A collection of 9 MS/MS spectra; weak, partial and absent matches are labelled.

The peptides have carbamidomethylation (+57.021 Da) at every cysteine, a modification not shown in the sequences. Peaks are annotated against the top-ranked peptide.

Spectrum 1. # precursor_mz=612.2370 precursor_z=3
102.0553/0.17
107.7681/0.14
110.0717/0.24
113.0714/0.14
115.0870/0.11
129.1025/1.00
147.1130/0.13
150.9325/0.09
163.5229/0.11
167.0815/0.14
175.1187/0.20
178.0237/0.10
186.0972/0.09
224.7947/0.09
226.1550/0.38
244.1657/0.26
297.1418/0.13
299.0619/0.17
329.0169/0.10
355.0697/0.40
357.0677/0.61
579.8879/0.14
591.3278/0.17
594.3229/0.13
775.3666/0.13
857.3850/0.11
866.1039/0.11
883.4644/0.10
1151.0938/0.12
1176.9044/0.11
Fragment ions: -
Putative peptide: not identified

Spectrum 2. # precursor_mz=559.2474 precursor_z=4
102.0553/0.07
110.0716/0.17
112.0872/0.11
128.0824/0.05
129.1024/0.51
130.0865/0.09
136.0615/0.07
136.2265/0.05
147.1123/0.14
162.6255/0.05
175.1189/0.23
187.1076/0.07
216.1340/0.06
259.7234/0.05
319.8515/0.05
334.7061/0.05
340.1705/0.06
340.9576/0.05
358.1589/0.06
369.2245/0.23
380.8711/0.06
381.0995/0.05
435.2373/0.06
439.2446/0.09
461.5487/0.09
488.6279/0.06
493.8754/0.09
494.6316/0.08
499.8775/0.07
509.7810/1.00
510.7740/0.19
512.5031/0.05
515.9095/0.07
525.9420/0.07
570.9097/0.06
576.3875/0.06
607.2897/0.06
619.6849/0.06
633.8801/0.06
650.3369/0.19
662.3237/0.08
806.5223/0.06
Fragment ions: -
Putative peptide: not identified

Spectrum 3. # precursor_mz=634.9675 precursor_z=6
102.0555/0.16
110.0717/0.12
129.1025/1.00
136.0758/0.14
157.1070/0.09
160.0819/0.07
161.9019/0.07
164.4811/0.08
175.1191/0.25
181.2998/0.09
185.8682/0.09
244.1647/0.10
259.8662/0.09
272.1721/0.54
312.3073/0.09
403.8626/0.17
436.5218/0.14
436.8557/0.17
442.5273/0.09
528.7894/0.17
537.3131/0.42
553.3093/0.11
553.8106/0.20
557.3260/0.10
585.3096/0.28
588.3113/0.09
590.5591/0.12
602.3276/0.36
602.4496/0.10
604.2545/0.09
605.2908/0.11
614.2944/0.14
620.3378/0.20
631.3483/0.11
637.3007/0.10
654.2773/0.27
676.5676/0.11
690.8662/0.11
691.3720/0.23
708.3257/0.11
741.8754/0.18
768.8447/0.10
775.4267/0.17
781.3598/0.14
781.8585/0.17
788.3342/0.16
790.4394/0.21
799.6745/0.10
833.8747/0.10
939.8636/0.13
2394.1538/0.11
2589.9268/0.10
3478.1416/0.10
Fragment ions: -
Putative peptide: no confident match

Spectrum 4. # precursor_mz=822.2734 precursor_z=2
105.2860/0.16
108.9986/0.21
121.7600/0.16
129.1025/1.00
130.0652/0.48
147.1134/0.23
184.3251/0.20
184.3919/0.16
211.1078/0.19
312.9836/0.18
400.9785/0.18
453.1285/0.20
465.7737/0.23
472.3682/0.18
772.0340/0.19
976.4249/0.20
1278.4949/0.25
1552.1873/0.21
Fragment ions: -
Putative peptide: unidentified

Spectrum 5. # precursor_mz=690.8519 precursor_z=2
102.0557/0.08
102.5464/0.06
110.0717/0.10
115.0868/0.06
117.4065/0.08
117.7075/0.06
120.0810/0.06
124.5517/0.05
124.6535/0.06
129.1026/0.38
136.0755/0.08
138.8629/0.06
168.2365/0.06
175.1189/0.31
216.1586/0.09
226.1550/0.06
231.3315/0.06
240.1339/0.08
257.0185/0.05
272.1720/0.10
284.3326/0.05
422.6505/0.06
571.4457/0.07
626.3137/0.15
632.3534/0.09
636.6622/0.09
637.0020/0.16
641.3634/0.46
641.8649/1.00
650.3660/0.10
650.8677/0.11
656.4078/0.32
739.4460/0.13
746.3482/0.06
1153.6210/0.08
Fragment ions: -
Putative peptide: none found

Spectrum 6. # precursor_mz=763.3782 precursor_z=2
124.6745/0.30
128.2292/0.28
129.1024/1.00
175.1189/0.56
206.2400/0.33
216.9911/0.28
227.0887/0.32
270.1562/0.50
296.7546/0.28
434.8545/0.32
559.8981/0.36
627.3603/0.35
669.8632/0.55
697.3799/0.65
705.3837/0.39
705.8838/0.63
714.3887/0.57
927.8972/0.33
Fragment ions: -
Putative peptide: unknown

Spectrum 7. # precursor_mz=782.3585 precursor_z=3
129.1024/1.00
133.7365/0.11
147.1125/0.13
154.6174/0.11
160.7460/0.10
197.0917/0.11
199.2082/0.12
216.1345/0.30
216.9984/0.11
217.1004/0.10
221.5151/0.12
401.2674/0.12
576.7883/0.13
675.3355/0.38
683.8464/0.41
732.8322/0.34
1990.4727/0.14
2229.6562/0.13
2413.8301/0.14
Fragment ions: -
Putative peptide: no reliable match

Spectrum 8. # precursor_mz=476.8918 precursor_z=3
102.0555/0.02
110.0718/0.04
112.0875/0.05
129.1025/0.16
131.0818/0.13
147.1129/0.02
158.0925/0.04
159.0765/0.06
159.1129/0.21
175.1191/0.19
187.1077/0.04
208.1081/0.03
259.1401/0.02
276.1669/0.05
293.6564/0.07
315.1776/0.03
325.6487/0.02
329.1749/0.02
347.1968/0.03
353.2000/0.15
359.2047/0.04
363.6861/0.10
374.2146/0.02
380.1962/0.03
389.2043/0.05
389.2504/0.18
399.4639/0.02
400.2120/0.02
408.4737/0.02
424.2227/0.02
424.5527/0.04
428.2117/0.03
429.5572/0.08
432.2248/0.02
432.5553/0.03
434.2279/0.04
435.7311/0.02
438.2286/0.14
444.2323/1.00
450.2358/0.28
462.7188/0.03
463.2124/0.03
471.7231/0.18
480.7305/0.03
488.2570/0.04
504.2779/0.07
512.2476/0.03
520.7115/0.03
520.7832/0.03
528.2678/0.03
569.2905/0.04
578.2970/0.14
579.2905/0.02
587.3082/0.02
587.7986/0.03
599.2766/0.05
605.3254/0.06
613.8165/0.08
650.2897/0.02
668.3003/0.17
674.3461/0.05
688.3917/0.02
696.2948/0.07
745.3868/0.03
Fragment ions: -
Putative peptide: not identified

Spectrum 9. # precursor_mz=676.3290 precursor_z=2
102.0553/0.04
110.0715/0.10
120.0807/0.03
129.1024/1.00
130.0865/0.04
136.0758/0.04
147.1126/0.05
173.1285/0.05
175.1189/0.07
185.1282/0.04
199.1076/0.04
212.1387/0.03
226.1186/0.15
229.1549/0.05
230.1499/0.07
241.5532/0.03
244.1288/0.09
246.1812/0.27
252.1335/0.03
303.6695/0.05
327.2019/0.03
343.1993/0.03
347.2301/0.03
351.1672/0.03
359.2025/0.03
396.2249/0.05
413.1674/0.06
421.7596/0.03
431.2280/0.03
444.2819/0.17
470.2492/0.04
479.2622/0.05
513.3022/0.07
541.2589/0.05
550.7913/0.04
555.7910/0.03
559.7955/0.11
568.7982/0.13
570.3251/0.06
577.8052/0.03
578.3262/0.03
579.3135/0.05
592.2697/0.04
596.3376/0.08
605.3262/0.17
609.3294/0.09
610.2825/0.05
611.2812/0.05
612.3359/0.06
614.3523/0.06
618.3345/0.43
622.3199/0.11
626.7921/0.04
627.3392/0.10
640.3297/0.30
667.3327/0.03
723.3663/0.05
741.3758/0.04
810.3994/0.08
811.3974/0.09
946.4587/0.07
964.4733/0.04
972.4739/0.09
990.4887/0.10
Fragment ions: -
Putative peptide: not identified

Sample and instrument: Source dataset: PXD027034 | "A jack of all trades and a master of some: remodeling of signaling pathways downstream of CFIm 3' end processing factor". Derived from Homo sapiens. The instrument in this experiment was Q Exactive HF.